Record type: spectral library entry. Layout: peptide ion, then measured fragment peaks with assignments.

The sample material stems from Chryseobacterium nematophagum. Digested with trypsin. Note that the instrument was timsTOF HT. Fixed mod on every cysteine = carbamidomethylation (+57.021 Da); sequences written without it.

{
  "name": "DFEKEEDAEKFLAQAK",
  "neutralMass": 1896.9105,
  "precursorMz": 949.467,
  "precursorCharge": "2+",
  "ions": [[417.248, 2, "y4"], [530.340, 2, "y5"], [650.290, 1], [677.392, 1, "y6"], [702.315, 2], [755.434, 2], [778.318, 2, "b6"], [805.488, 1, "y7"], [818.418, 2, "y14^2"], [891.950, 1, "y15^2"], [893.347, 2, "b7"], [940.972, 2], [964.388, 1, "b8"], [972.612, 1], [1004.577, 1], [1506.782, 3, "y13"], [1635.810, 3], [1635.821, 3, "y14"], [1663.745, 1, "b14-NH3"], [1680.777, 3, "b14"], [1751.813, 3, "b15"], [1769.844, 1], [1880.901, 8], [1897.839, 2], [1897.925, 100, "parent"]]
}
P(correct): 0.99

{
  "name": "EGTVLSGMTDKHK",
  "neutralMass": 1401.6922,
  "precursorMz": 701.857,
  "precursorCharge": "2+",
  "ions": [[252.096, 3], [270.109, 2, "b3-H2O"], [288.117, 3, "b3"], [288.124, 1], [323.169, 2], [341.183, 6], [359.187, 1], [359.193, 4, "a4"], [369.177, 6, "b4-H2O"], [371.183, 1], [387.188, 4, "b4"], [412.265, 4, "y3"], [455.251, 2], [470.229, 1], [472.274, 2, "a5"], [482.261, 5, "b5-H2O"], [500.272, 3, "b5"], [508.766, 3, "y9^2"], [527.295, 2, "y4"], [569.297, 3, "b6-H2O"], [587.304, 1, "b6"], [599.818, 2, "y11-H2O^2"], [605.262, 2], [608.307, 2], [609.323, 3], [628.339, 6, "y5"], [629.305, 2], [637.343, 2], [637.829, 2], [638.301, 2], [651.277, 2], [683.837, 3], [683.843, 4], [692.867, 2], [720.347, 1], [739.319, 4], [757.328, 2], [757.356, 2, "b8-H2O"], [759.383, 3, "y6"], [775.339, 2], [798.392, 2, "y7-H2O"], [816.379, 3], [816.407, 17, "y7"], [819.412, 2], [852.403, 2], [869.407, 2], [885.425, 4, "y8-H2O"], [887.416, 2], [903.427, 1], [903.435, 43, "y8"], [905.452, 2], [998.487, 2], [1016.519, 18, "y9"], [1018.499, 2], [1115.594, 11, "y10"], [1118.543, 1], [1216.635, 6, "y11"], [1274.637, 2], [1321.639, 2], [1331.635, 4], [1340.672, 1], [1384.692, 32], [1402.703, 100, "parent"], [1402.777, 3]]
}
P(correct): 0.99